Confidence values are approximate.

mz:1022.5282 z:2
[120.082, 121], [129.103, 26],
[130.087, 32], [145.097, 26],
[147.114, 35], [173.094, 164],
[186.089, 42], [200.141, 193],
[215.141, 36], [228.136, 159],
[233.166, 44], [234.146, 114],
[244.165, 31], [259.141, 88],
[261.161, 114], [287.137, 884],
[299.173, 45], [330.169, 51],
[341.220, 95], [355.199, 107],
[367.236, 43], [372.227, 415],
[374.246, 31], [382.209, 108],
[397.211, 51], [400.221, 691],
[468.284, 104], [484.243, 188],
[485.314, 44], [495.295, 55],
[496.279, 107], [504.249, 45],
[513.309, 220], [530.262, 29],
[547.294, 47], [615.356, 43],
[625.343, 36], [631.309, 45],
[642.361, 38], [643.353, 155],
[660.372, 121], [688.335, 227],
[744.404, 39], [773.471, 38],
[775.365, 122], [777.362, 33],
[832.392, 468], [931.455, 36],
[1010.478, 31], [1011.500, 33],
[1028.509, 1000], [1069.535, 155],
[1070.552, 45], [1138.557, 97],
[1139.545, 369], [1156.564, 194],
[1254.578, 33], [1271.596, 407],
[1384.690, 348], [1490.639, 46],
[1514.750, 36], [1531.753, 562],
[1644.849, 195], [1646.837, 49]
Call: TANIIFLDQPVGSGFSYSK
Certainty: near certain, 99%
Not ruled out: none
PTMs: none
Theoretical neutral mass: 2043.0313 Da
Error: +5.2 ppm
Explained intensity: 90%
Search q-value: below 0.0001
Order not fixed by the main ion series: T1-A2
Fragment ions: 120.08 is Imm-F, 129.10 is y1-H2O, 130.09 is y1-NH3, 145.10 is a2, 147.11 is y1, 173.09 is b2, 186.09 is internal AN, 200.14 is internal NI-CO, 228.14 is internal NI, 233.17 is internal IF-CO, 234.15 is y2, 259.14 is a3, 261.16 is internal IF, 287.14 is b3, 299.17 is internal ANI, 341.22 is internal NII, 372.23 is a4, 374.25 is internal IIF, 382.21 is b4-H2O, 397.21 is y3, 400.22 is b4, 484.24 is y4, 485.31 is a5, 495.30 is b5-H2O, 496.28 is b5-NH3, 504.25 is internal FLDQ, 513.31 is b5, 631.31 is y5, 642.36 is b6-H2O, 643.35 is b6-NH3, 660.37 is b6, 688.34 is y6, 773.47 is b7, 775.37 is y7, 832.39 is y8, 931.46 is y9, 1011.50 is y10-NH3, 1028.51 is y10, 1138.56 is y11-H2O, 1139.55 is y11-NH3, 1156.56 is y11, 1254.58 is y12-NH3, 1271.60 is y12, 1384.69 is y13, 1514.75 is y14-NH3, 1531.75 is y14, 1644.85 is y15

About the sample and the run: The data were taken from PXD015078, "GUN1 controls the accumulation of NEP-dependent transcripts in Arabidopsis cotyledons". Sample species: Arabidopsis thaliana. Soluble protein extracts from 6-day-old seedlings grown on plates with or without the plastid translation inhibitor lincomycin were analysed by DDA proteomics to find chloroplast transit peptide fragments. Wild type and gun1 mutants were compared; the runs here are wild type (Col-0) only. The sample: strain: Col-0; genotype: wild type; material: seedlings (cotyledons); treatment: lincomycin; time: 6 days after sowing; extract: soluble protein fraction. Proteins were digested with trypsin. The measurements were made on Q Exactive.